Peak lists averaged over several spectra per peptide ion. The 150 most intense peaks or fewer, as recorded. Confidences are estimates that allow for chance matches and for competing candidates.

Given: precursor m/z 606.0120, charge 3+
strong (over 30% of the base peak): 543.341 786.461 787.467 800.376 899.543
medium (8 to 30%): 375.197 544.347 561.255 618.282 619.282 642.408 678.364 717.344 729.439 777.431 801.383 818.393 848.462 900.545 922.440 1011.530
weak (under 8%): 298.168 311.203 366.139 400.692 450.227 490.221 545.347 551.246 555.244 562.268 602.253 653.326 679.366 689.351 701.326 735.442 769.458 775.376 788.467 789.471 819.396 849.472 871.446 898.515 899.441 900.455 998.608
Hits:
- FVQDAGVTVLGSVPSLVK (very high)
PTMs: none
Explained intensity: 75%
Order not shown by the fragments: F1-Q3, P14-K18
Matched peaks: y8 786.461; y8 13C 787.467; y5 543.341; y9 899.543; b8-H2O 800.376; y7 729.439; y5 13C 544.347; y9 13C 900.545; b8 818.393; b8-H2O 13C 801.383; b6 618.282; b7 717.344; b3 375.197; b6 13C 619.282; b5 561.255; y6 642.408; internal PSL 298.168; y8 13C2 788.467; b4 490.221; b9-H2O 899.441; b8 13C 819.396; b9-H2O 13C 900.455; y10 998.608; a7 689.351; b5 13C 562.268; y8 13C3 789.471; y5 13C2 545.347

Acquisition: The origin of the sample is Zea mays. Frag. method: CID.